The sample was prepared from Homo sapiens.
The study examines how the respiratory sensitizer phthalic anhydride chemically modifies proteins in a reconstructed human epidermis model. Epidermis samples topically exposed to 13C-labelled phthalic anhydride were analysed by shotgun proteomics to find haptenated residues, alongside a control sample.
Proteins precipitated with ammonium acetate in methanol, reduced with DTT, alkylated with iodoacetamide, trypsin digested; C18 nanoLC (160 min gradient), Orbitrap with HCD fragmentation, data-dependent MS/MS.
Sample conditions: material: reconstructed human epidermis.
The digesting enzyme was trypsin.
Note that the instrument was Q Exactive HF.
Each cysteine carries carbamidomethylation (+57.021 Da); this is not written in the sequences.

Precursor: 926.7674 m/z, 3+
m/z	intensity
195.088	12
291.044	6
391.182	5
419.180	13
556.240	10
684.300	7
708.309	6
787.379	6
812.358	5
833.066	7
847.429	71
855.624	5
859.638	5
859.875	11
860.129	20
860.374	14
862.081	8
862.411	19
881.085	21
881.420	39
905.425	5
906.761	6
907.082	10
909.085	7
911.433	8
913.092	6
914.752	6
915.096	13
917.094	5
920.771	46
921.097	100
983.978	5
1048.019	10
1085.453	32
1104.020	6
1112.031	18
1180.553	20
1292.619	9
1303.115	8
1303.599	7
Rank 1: HGSHHQQSADSSRHSGIGHGQASSAVR
Probability correct: 90%
Modifications: none
Matched intensity: 76%
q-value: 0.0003
Protein's organism: Homo sapiens
Residues the ladder does not order: S8-D10, S11-R13, H14-I17, G18-R27
Labelled peaks:
- y17(2+), 847.429
- y20(2+) +SAD, 983.978
- y21(2+) +Q, 1048.019
- y22(2+) +Q, 1112.031
- y23(2+) +H, 1180.553
- y24(3+) +H, 833.066
- y25(2+) +S, 1292.619
- y25(3+), 862.081
- y26(3+) +G, 881.085
- b2 +HG, 195.088
- b4 +SH, 419.180
- b5 +H, 556.240
- b6 +Q, 684.300
- b7 +Q, 812.358
- b10 +SAD, 1085.453
- b13(2+) +SSR, 708.309
- b17(2+), 905.425
- a4, 391.182
- precursor-H2O(3+), 920.771
- precursor-NH3(3+), 921.097
- y25(3+)+i, 862.411
- y26(3+)+i, 881.420